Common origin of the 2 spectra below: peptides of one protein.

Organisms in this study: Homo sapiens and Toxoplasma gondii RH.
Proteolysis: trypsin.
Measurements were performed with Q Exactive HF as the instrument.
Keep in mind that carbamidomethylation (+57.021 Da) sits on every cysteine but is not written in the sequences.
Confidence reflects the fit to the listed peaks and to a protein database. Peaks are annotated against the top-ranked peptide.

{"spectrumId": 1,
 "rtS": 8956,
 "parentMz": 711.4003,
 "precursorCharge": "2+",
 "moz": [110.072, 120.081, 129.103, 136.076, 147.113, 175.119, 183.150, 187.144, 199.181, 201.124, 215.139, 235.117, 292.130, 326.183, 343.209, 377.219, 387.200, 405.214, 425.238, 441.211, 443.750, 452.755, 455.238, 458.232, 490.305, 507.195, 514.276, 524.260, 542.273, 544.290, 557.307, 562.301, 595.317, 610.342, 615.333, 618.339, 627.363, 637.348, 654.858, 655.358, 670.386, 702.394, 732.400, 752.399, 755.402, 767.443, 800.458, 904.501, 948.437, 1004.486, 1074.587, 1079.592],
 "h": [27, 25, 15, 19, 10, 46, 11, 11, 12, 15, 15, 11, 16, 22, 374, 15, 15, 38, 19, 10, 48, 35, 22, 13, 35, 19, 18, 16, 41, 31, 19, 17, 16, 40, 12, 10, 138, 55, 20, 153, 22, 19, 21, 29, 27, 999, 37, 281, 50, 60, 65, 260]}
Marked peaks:
mz,ion
175.119,y1
343.209,y3
458.232,y4
557.307,y5
670.386,y6
767.443,y7
904.501,y8
452.755,y8++
654.858,y12++
201.124,b2
405.214,b4
655.358,b6
1079.592,b10
326.183,y3-NH3
441.211,y4-NH3
443.750,y8-H2O++
387.200,b4-H2O
637.348,b6-H2O
615.333,b12-H2O++
377.219,a4
627.363,a6
702.394,parent-H2O++
292.130,int SFG
425.238,int PLVD
455.238,int FGLH
110.072,Imm-H
120.081,Imm-F
Rank 1: LSFGLHPLVDPAR, almost certain, 99%

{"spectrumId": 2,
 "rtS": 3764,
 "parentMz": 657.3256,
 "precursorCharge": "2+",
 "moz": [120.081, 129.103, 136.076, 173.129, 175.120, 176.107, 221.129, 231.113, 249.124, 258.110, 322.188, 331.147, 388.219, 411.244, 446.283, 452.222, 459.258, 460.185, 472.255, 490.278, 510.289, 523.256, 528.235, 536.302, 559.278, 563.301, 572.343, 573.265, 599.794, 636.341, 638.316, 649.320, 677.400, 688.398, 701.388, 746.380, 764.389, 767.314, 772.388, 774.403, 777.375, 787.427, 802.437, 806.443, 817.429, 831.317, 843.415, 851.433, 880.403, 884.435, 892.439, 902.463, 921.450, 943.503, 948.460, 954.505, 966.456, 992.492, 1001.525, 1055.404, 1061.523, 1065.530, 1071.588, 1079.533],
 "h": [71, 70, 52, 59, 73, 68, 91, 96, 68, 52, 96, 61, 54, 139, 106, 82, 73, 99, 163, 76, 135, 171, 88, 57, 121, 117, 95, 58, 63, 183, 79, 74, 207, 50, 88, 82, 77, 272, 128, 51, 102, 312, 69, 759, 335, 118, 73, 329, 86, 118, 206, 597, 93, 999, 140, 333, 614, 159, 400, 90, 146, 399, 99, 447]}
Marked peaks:
mz,ion
452.222,y4
523.256,y5
636.341,y6
851.433,y8
966.456,y9
1065.530,y10
249.124,b2
129.103,y1-H2O
388.219,y4-CH4SO
459.258,y5-CH4SO
572.343,y6-CH4SO
746.380,y7-H2O
902.463,y9-CH4SO
948.460,y9-H2O
1001.525,y10-CH4SO
231.113,b2-H2O
221.129,a2
120.081,Imm-F
Rank 1: FTVDSQLAM(ox)SAK, almost certain, 99%

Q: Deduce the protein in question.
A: Ribonucleoside-diphosphate reductase (BN1205_013310, B9PYC5, Toxoplasma gondii).

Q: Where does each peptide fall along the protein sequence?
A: LSFGLHPLVDPAR (84-96), FTVDSQLAMSAK (809-820).

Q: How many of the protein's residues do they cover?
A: 3% of the sequence (25 out of 877 residues).